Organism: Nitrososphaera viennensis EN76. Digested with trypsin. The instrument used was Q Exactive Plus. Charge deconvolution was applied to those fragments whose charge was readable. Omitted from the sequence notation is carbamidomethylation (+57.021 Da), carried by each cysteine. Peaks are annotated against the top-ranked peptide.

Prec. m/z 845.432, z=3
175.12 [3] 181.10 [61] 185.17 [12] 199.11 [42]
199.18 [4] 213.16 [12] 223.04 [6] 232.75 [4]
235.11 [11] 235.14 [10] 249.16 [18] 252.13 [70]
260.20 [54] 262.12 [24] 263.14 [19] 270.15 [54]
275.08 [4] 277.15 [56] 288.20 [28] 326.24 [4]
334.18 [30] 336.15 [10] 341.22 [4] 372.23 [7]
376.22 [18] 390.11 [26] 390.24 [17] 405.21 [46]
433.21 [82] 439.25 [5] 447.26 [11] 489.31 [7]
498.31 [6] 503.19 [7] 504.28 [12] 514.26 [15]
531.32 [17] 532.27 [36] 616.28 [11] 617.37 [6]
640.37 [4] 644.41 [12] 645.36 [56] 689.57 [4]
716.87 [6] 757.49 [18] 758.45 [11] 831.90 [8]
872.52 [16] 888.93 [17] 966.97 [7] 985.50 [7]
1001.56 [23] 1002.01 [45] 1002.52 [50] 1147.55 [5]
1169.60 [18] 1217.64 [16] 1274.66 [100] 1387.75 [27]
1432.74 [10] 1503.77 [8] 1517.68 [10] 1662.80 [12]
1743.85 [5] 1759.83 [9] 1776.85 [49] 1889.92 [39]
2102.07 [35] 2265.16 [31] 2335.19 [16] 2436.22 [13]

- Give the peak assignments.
  * 181.10 = b2-H2O
* 185.17 = internal-VL-CO
* 199.11 = b2
* 213.16 = internal-VL
* 235.11 = internal-AY
* 235.14 = internal-YV-CO
* 252.13 = b3-H2O
* 260.20 = y2
* 263.14 = internal-YV
* 270.15 = b3
* 275.08 = internal-NC
* 326.24 = internal-VLI
* 334.18 = internal-AYV
* 336.15 = internal-TAY
* 341.22 = internal-LIN
* 376.22 = internal-YVL
* 390.11 = internal-NCD
* 405.21 = a4
* 433.21 = b4
* 447.26 = internal-AYVL
* 489.31 = internal-YVLI
* 498.31 = internal-DIIR
* 503.19 = internal-INCD
* 504.28 = a5
* 514.26 = b5-H2O
* 531.32 = y4
* 532.27 = b5
* 617.37 = a6
* 644.41 = y5
* 645.36 = b6
* 757.49 = y6
* 758.45 = b7
* 831.90 = y14^2
* 872.52 = y7
* 888.93 = y15^2
* 1001.56 = y8
* 1002.01 = y17^2
* 1147.55 = b10
* 1217.64 = y10
* 1274.66 = y11
* 1387.75 = y12
* 1662.80 = b15
* 1759.83 = y15-NH3
* 1776.85 = y15
* 1889.92 = y16
* 2102.07 = y18
* 2265.16 = y19

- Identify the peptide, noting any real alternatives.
  #1 PTAYVLINCDLGSEEDIIRDLK - 99%